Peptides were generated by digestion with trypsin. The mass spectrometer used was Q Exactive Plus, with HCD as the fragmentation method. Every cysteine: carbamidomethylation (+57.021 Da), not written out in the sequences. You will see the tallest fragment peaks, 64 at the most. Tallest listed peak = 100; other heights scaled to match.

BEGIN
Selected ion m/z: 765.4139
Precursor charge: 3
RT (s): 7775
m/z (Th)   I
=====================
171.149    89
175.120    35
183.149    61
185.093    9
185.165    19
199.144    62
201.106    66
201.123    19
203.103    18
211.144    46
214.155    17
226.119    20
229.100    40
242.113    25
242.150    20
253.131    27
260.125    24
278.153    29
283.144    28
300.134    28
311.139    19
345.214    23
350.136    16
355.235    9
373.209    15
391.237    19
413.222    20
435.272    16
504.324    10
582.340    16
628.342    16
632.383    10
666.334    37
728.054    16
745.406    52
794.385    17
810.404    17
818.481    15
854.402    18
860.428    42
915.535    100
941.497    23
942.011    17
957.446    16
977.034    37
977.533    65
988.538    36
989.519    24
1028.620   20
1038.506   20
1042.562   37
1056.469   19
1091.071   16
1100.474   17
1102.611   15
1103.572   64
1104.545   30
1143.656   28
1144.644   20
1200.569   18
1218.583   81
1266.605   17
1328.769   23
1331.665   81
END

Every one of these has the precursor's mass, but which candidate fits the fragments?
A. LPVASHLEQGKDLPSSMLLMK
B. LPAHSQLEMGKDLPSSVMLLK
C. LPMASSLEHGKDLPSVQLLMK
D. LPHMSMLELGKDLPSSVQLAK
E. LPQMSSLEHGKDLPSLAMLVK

Option C. Count of matched b and y ions: 6 for A, 5 for B, 16 for C, 4 for D and 3 for E.

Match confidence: almost certain, 99%
Marked peaks: {"915.54": "y8", "977.53": "y18^2 13C", "183.15": "a2", "211.14": "b2", "977.03": "y18^2", "1042.56": "y19^2", "278.15": "y2", "1143.66": "y10", "941.50": "y17^2", "1328.77": "y12", "1028.62": "y9", "413.22": "b4", "391.24": "y3", "1266.61": "b12", "1091.07": "y20^2", "818.48": "y7", "504.32": "y4", "632.38": "y5", "355.24": "QLL internal"}